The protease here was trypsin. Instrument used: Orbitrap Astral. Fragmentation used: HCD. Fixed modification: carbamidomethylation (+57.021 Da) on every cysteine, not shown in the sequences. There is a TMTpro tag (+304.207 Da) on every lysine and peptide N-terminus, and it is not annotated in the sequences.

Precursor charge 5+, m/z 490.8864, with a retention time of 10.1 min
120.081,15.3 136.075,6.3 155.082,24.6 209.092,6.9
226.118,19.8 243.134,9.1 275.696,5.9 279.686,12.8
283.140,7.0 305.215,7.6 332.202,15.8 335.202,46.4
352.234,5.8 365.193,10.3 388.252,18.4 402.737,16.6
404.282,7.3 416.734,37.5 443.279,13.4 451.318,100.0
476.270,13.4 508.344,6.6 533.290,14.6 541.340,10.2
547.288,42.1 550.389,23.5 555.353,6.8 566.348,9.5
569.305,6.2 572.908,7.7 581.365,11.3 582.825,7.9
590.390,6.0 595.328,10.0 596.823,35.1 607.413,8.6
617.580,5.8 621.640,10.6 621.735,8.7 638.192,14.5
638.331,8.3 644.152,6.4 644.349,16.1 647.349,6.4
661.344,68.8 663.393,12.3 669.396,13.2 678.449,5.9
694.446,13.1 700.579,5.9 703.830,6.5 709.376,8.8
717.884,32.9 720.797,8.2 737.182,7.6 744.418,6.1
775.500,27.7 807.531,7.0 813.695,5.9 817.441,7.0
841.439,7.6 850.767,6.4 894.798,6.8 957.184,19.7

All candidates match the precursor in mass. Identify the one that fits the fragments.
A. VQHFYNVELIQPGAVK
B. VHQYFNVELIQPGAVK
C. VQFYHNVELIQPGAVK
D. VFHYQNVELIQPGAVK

It is B, VHQYFNVELIQPGAVK. The number of matched b and y ions is 13 for A, 15 for B, 11 for C and 11 for D.

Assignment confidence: 0.99
Marked peaks: y_1+ at 451.32; y_2+ at 550.39; y_2++ at 275.70; y_4+ at 678.45; y_5+ at 775.50; y_5++ at 388.25; b_1+ at 404.28; b_2+ at 541.34; b_3+ at 669.40; b_3++ at 335.20; b_4++ at 416.73; b_6++ at 547.29; b_7++ at 596.82; b_8++ at 661.34; b_9++ at 717.88; b_9-NH3++ at 709.38; PG internal at 155.08; QP internal at 226.12; EL internal at 243.13; QPG internal at 283.14; F immonium at 120.08; Y immonium at 136.08; intact tag at 305.22